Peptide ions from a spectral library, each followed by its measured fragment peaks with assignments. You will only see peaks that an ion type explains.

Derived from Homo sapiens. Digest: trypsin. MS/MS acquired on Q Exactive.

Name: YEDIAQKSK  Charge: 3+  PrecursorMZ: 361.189
147.112	23	y1
216.133	3	y2-H2O
234.143	16	y2
265.117	30	a2
272.170	11	y5-H2O++
293.111	9	b2
337.712	3	y6++
395.222	7	y7++
408.140	15	b3
415.229	4	int(AQKS)
459.748	2	y8++
472.286	6	y4-H2O
473.272	11	y4-NH3
490.295	16	y4
544.313	14	y5-NH3
561.335	100	y5
674.418	11	y6
900.478	40	y8-H2O
ID confidence: 0.99

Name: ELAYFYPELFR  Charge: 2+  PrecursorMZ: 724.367
175.119	10	y1
207.112	7	int(AY-CO)
215.139	51	a2
225.123	6	b2-H2O
235.106	3	int(AY)
243.133	67	b2
296.160	5	b3-H2O
314.171	18	b3
435.269	3	y3
459.220	4	b4-H2O
661.367	61	y5
824.427	67	y6
971.500	100	y7
1134.557	37	y8
1205.598	25	y9
ID confidence: 0.99

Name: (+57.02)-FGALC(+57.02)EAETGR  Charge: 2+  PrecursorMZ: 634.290
158.093	2	y1-NH3
175.118	8	y1
177.102	54	a1
232.140	3	y2
234.124	6	a2
262.118	58	b2
305.159	2	a3
333.155	37	b3
333.189	7	y3
418.247	1	a4
446.239	5	b4
462.231	7	y4
533.268	21	y5
644.298	2	y6-H2O
662.309	31	y6
822.340	100	y7
935.421	59	y8
1006.458	51	y9
1063.484	66	y10
ID confidence: 0.85